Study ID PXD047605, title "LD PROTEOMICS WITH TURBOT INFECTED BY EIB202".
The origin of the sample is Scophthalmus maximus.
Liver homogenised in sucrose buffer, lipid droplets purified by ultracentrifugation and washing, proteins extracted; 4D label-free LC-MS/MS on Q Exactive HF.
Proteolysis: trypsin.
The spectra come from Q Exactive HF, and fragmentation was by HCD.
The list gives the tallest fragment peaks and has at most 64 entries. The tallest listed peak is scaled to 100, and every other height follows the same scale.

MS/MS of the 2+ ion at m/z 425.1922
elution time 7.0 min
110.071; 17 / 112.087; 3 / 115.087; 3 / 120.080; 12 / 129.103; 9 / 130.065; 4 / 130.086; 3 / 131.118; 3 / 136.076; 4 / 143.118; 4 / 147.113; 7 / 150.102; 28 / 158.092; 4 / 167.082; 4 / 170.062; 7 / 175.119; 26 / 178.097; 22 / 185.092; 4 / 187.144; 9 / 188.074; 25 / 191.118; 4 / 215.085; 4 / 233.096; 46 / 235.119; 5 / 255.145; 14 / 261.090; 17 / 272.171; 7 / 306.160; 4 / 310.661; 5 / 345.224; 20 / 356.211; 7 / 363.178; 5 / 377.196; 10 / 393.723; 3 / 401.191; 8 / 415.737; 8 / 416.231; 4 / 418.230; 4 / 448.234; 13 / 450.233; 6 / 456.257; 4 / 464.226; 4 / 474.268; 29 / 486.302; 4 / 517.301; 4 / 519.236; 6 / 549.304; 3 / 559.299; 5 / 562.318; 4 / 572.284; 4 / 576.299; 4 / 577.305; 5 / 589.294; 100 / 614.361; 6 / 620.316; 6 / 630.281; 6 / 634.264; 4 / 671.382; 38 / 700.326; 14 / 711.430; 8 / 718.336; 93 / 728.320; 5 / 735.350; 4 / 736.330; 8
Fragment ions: {"y5": 589.29, "y6": 718.34, "a2": 233.10, "y4": 474.27, "y1": 175.12, "y3": 345.22, "b2": 261.09, "y6-H2O": 700.33, "y1-NH3": 158.09, "y4-H2O": 456.26, "immonium R-NH3": 112.09}
Likeliest peptide: MEDEGLR [99%]
Mods: none; Formula: C33H56N10O14S; Calculated monoisotopic mass: 848.3698 Da; Error: +0.0 ppm; Bond coverage: 5 of 6; Protein: Tetraspanin (LOC118287442, A0A2U9B330); Protein positions: 121-127; Organism: Scophthalmus maximus; Measured neutral mass: 848.370 Da; Cleavage: one end was not made by the enzyme